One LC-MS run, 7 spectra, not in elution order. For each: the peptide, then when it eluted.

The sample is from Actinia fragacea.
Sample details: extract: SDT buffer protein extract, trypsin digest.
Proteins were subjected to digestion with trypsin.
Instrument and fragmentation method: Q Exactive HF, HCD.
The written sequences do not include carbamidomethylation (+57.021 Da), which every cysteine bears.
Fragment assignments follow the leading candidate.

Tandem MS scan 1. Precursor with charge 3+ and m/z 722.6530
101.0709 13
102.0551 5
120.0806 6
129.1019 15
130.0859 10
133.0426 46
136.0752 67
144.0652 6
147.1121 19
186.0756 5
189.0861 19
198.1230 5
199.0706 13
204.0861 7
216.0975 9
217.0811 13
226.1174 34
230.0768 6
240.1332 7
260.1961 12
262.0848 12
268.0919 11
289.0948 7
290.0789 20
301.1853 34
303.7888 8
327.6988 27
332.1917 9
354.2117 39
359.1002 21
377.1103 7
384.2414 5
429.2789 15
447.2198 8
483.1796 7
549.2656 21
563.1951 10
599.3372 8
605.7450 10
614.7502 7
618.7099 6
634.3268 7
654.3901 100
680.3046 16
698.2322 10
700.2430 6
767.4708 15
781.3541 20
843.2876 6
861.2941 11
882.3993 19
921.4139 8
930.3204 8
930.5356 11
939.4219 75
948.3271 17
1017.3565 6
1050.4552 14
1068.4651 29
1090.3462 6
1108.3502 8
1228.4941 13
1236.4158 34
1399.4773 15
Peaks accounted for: 147.1121 is y1+ +K, 301.1853 is y3+ +PG, 429.2789 is y4+ +K, 654.3901 is y6+ +PQ, 327.6988 is y6++, 767.4708 is y7+ +L, 384.2414 is y7++, 930.5356 is y8+ +Y, 230.0768 is b2+ +DN, 698.2322 is b6+, 861.2941 is b7+ +Y, 948.3271 is b8+ +S, 1108.3502 is b9+ +C, 1236.4158 is b10+ +Q, 618.7099 is b10++, 1399.4773 is b11+ +Y, 700.2430 is b11++, 129.1019 is y1-H2O+, 130.0859 is y1-NH3+, 843.2876 is b7-H2O+, 930.3204 is b8-H2O+, 1090.3462 is b9-H2O+, 198.1230 is internal PQ-CO, 226.1174 is internal PQ, 289.0948 is internal CQ, 354.2117 is internal PQK, 101.0709 is imm. Q, 133.0426 is imm. C(cam), 136.0752 is imm. Y
Peptide matches:
- DNDDHTYSCQYLPQKPGK (99%)
RT (min): 26.3

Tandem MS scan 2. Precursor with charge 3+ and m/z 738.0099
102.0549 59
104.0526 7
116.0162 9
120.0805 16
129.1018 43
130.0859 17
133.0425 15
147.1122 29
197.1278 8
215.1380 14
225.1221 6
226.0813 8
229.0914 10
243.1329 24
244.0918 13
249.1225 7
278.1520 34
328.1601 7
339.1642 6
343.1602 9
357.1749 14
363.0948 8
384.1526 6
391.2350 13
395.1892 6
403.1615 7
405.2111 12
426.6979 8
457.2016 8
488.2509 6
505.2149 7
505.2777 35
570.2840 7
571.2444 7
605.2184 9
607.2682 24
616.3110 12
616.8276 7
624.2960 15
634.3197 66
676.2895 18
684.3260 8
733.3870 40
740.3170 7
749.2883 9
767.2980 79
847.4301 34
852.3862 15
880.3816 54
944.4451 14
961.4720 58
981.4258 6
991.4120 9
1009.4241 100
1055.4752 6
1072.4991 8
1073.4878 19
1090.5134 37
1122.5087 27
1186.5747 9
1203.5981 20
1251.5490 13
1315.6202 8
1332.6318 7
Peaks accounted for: 147.1122 is y1+ +K, 278.1520 is y2+ +M, 391.2350 is y3+ +L, 505.2777 is y4+ +N, 634.3197 is y5+ +E, 733.3870 is y6+ +V, 847.4301 is y7+ +N, 961.4720 is y8+ +N, 1090.5134 is y9+ +E, 1203.5981 is y10+ +L, 1332.6318 is y11+ +E, 405.2111 is b3+ +KFE, 607.2682 is b5+ +SD, 767.2980 is b6+ +C, 384.1526 is b6++, 880.3816 is b7+ +I, 1009.4241 is b8+ +E, 505.2149 is b8++, 1122.5087 is b9+ +L, 1251.5490 is b10+ +E, 740.3170 is b12++ +NN, 129.1018 is y1-H2O+, 130.0859 is y1-NH3+, 488.2509 is y4-NH3+, 616.3110 is y5-H2O+, 944.4451 is y8-NH3+, 1072.4991 is y9-H2O+, 1073.4878 is y9-NH3+, 1186.5747 is y10-NH3+, 1315.6202 is y11-NH3+, 852.3862 is y14-NH3++, 749.2883 is b6-H2O+, 991.4120 is b8-H2O+, 981.4258 is a8+, 215.1380 is internal IE-CO, 225.1221 is internal IE-H2O, 226.0813 is internal EN-H2O, 229.0914 is internal NN, 243.1329 is internal IE, 244.0918 is internal EN, 328.1601 is internal NNV, 339.1642 is internal LEN-H2O, 343.1602 is internal NVE, 357.1749 is internal LEN, 363.0948 is internal SDC, 403.1615 is internal CIE, 457.2016 is internal ENNV, 102.0549 is imm. E, 104.0526 is imm. M, 120.0805 is imm. F, 133.0425 is imm. C(cam)
Peptide matches:
- KFESDCIELENNVENLMK (99%)
RT (min): 60.6

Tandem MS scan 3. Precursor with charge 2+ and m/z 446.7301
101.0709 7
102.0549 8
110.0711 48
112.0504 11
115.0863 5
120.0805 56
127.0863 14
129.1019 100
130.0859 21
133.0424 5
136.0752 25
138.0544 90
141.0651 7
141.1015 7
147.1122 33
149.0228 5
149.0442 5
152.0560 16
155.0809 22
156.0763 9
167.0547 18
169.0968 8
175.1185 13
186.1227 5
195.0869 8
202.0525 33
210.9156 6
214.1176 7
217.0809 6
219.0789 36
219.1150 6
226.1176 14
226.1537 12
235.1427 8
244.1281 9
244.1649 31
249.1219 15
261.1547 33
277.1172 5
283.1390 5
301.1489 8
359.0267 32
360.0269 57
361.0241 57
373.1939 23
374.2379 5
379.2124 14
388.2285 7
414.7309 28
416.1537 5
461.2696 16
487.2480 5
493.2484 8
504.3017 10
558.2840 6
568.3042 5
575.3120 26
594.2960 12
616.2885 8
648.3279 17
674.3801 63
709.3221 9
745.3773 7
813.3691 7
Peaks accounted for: 147.1122 is y1+ +K, 261.1547 is y2+ +N, 374.2379 is y3+ +L, 461.2696 is y4+ +S, 575.3120 is y5+ +N, 674.3801 is y6+ +V, 219.0789 is b2+ +AM[+15.9949], 129.1019 is y1-H2O+, 130.0859 is y1-NH3+, 244.1281 is y2-NH3+, 558.2840 is y5-NH3+, 155.0809 is b2-CH4SO+, 568.3042 is b6-CH4SO+, 414.7309 is precursor-CH4SO++, 283.1390 is internal VNS-H2O, 301.1489 is internal VNS
Peptide matches:
- AM[+15.9949]VNSLNK (99%)
RT (min): 12.8

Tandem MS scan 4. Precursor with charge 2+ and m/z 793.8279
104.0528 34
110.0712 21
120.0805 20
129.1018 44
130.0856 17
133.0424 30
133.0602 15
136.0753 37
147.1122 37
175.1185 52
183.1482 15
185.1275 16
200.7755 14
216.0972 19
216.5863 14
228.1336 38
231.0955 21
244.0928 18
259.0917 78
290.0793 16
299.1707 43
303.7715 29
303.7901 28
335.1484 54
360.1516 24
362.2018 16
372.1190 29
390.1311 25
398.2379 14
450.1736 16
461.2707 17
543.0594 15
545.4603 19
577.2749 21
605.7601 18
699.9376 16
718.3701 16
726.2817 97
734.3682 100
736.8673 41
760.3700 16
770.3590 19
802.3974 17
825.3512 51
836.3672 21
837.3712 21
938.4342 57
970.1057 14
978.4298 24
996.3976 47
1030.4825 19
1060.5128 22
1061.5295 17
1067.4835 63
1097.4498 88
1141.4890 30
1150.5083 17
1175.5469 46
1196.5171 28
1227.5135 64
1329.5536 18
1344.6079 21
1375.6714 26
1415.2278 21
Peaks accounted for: 175.1185 is y1+ +R, 335.1484 is y2+ +C, 450.1736 is y3+ +D, 726.2817 is y5+ +FE, 825.3512 is y6+ +V, 938.4342 is y7+ +L, 1067.4835 is y8+ +E, 1227.5135 is y9+ +C, 360.1516 is b4+, 120.0805 is imm. F, 133.0424 is imm. C(cam)
Peptide matches:
- GSNTCELVFEDCR (99%)
Another precursor seems to contribute: INALDNEVQEVNTK (2+, m/z 793.90): 147.1122 is y1+, 228.1336 is b2+, 299.1707 is b3+, 362.2018 is y3+, 461.2707 is y4+, 718.3701 is y6+, 1175.5469 is y10+
RT (min): 39.9

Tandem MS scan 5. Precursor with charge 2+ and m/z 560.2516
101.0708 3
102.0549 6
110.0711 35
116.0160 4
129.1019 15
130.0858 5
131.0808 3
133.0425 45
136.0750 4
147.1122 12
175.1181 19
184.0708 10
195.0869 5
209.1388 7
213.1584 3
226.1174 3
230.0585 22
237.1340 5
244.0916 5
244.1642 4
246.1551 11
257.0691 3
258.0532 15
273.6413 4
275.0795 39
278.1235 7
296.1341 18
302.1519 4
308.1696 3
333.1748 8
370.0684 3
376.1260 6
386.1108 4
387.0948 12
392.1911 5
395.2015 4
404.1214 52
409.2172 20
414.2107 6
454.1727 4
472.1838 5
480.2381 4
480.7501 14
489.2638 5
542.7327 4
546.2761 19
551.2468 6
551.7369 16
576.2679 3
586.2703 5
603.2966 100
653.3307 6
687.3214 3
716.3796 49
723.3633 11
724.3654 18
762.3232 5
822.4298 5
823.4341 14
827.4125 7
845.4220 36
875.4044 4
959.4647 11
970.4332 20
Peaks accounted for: 175.1181 is y1+ +R, 246.1551 is y2+ +A, 409.2172 is y3+ +Y, 546.2761 is y4+ +H, 273.6413 is y4++, 603.2966 is y5+ +G, 302.1519 is y5++, 716.3796 is y6+ +I, 845.4220 is y7+ +E, 959.4647 is y8+ +N, 480.2381 is y8++, 275.0795 is b2+ +CN, 404.1214 is b3+ +E, 392.1911 is y3-NH3+, 586.2703 is y5-NH3+, 827.4125 is y7-H2O+, 414.2107 is y7-H2O++, 257.0691 is b2-H2O+, 258.0532 is b2-NH3+, 386.1108 is b3-H2O+, 387.0948 is b3-NH3+, 133.0425 is a1+, 376.1260 is a3+, 551.2468 is precursor-H2O++, 551.7369 is precursor-NH3++, 195.0869 is internal GH, 244.0916 is internal NE, 308.1696 is internal IGH, 102.0549 is imm. E, 110.0711 is imm. H, 136.0750 is imm. Y
Peptide matches:
- CNEIGHYAR (99%)
RT (min): 12.5

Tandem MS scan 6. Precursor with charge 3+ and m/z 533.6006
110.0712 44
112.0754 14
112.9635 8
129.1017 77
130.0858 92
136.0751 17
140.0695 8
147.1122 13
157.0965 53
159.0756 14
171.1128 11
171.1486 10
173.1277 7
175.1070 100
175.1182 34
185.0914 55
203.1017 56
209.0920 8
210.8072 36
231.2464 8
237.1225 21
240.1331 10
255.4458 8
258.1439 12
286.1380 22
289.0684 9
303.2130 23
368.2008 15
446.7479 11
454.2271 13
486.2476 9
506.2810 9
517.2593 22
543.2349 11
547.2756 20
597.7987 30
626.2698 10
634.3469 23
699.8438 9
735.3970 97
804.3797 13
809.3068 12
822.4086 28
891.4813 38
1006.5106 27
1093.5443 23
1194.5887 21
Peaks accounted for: 175.1182 is y1+ +R, 303.2130 is y2+ +K, 634.3469 is y5+ +TTE, 735.3970 is y6+ +T, 368.2008 is y6++, 891.4813 is y8+ +GV, 1006.5106 is y9+ +D, 1093.5443 is y10+ +S, 547.2756 is y10++, 1194.5887 is y11+ +T, 597.7987 is y11++, 203.1017 is b2+ +TT, 185.0914 is b2-H2O+, 286.1380 is b3-H2O+, 175.1070 is a2+, 129.1017 is internal GV-CO, 157.0965 is internal GV, 240.1331 is internal EK-H2O, 258.1439 is internal EK
Peptide matches:
- TTTTTSDGVTTTEKR (99%)
RT (min): 9.3

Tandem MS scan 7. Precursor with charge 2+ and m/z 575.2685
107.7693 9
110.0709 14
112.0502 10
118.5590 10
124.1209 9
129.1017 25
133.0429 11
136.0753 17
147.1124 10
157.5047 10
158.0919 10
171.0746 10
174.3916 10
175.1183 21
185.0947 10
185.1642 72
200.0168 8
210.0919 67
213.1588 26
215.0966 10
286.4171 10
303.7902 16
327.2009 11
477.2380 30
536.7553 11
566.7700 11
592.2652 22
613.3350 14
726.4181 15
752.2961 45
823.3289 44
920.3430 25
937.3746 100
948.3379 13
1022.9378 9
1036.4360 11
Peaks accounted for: 175.1183 is y1+ +R, 477.2380 is y4+ +TSN, 592.2652 is y5+ +D, 752.2961 is y6+ +C, 823.3289 is y7+ +A, 937.3746 is y8+ +N, 1036.4360 is y9+ +V, 213.1588 is b2+ +IV, 327.2009 is b3+ +N, 158.0919 is y1-NH3+, 920.3430 is y8-NH3+, 185.1642 is a2+, 133.0429 is imm. C(cam)
Peptide matches:
- IVNACDTSNR (99%)
RT (min): 11.1